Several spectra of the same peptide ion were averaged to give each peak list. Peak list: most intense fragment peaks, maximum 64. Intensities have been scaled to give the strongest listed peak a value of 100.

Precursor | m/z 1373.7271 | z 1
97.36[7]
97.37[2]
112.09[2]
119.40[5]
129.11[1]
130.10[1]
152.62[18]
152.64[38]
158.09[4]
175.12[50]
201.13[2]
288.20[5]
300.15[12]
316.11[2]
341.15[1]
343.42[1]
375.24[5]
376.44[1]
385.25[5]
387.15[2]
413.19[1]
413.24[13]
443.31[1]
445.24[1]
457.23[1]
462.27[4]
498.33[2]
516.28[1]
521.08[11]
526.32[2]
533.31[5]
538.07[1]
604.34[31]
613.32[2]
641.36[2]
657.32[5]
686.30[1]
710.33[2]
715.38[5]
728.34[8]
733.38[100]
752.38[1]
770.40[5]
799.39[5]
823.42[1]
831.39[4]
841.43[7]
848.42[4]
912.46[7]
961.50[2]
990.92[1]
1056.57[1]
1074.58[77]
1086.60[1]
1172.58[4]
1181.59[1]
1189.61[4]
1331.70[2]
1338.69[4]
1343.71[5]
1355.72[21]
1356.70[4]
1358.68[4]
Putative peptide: AIDLIDEAASSIR 0.99
Mods: none
Calculated mass: 1372.7198 Da
Share of listed intensity explained: 74%
Bonds covered: 11 of 12
From protein: Chaperone protein ClpB (clpB, P63284)
Location: 390-402
Residues the ladder does not order: A1-I2
Peak assignments:
97.36[7] (unknown)
97.37[2] (unknown)
112.09[2] (imm R-NH3)
119.40[5] (unknown)
129.11[1] (imm R)
130.10[1] (unknown)
152.62[18] (unknown)
152.64[38] (unknown)
158.09[4] (unknown)
175.12[50] (y1)
201.13[2] (internal-SI)
288.20[5] (y2)
300.15[12] (b3)
316.11[2] (internal-DEA)
341.15[1] (unknown)
343.42[1] (unknown)
375.24[5] (y3)
376.44[1] (unknown)
385.25[5] (a4)
387.15[2] (internal-DEAA)
413.19[1] (unknown)
413.24[13] (b4)
443.31[1] (unknown)
445.24[1] (unknown)
457.23[1] (internal-DLID)
462.27[4] (y4)
498.33[2] (a5)
516.28[1] (unknown)
521.08[11] (unknown)
526.32[2] (b5)
533.31[5] (y5)
538.07[1] (unknown)
604.34[31] (y6)
613.32[2] (unknown)
641.36[2] (b6)
657.32[5] (unknown)
686.30[1] (unknown)
710.33[2] (unknown)
715.38[5] (y7-H2O)
728.34[8] (unknown)
733.38[100] (y7)
752.38[1] (b7-H2O)
770.40[5] (b7)
799.39[5] (unknown)
823.42[1] (b8-H2O)
831.39[4] (y8-NH3)
841.43[7] (b8)
848.42[4] (y8)
912.46[7] (b9)
961.50[2] (y9)
990.92[1] (unknown)
1056.57[1] (y10-H2O)
1074.58[77] (y10)
1086.60[1] (unknown)
1172.58[4] (y11-NH3)
1181.59[1] (b12-H2O)
1189.61[4] (y11)
1331.70[2] (unknown)
1338.69[4] (unknown)
1343.71[5] (unknown)
1355.72[21] (precursor-H2O)
1356.70[4] (precursor-NH3)
1358.68[4] (unknown)

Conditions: Organism: Escherichia coli. The spectra were recorded with HCD fragmentation.